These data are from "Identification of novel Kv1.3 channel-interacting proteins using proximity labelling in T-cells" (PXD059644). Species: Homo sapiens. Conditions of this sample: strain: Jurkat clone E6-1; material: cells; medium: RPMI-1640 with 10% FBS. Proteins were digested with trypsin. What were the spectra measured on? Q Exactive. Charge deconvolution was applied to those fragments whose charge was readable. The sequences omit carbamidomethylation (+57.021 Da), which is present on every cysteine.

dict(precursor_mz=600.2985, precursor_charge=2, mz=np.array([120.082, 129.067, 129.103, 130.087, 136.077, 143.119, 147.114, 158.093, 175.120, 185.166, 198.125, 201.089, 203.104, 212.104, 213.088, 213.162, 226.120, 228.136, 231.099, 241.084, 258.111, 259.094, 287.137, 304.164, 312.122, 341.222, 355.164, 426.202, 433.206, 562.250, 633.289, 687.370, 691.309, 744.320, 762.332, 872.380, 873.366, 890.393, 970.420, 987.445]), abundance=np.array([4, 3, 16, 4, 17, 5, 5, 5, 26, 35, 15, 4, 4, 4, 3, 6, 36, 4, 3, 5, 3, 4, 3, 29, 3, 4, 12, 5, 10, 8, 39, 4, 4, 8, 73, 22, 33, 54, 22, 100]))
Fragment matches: 158.093 is y1-NH3 | 175.120 is y1 | 185.166 is a2 | 198.125 is internal PQ-CO | 201.089 is internal EA | 213.162 is b2 | 226.120 is internal PQ | 231.099 is internal EE-CO | 241.084 is internal EE-H2O | 258.111 is internal QE | 259.094 is internal EE | 287.137 is y2-NH3 | 304.164 is y2 | 355.164 is internal PQE | 426.202 is internal PQEA | 433.206 is y3 | 562.250 is y4 | 633.289 is y5 | 744.320 is y6-H2O | 762.332 is y6 | 872.380 is y7-H2O | 873.366 is y7-NH3 | 890.393 is y7 | 970.420 is y8-NH3 | 987.445 is y8
Interpretation: VLPQEAEEER
How sure: 0.99
PTMs: none; Calculated monoisotopic mass: 1198.5830 Da; Bond coverage: 8 of 9; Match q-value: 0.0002; Protein: StAR-related lipid transfer protein 3 (STARD3, Q14849); Taxon: Homo sapiens; Observed mass: 1198.582 Da; Order not fixed by the main ion series: V1-L2